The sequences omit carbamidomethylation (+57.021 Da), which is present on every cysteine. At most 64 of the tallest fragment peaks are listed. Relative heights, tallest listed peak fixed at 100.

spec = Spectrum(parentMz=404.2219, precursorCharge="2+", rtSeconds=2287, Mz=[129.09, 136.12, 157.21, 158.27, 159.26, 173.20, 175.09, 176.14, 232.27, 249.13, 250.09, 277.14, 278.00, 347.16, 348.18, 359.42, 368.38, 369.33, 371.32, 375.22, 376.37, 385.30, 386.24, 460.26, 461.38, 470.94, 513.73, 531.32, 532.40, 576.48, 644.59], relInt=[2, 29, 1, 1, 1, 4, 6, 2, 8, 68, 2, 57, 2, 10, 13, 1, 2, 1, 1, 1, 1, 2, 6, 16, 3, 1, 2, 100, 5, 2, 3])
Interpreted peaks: 175.09 y1 +R | 232.27 y2 +G | 347.16 y3 +N[Deamidated] | 460.26 y4 +L | 531.32 y5 +A | 277.14 b2 +YL | 348.18 b3 +A | 249.13 a2 | 532.40 y5 isotope
Peptide candidates:
* YLALN[Deamidated]GR [99%]
Modified residues: deamidation on N5
Chemical formula: C36H58N10O11
Precursor mass error: +0.7 ppm
Matched intensity: 80%
Backbone bonds with an ion: 5 of 6
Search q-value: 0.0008
Protein match: Myotilin (Myot, Q9JIF9)
Position in protein: 461-467

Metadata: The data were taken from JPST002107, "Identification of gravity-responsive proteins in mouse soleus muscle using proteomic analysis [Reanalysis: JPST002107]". The specimen is from Mus musculus. The digesting enzyme was trypsin. For these measurements the instrument was LTQ Orbitrap Elite and fragmentation was done by CID. Low-resolution MS/MS; allow 0.5 m/z on fragment masses.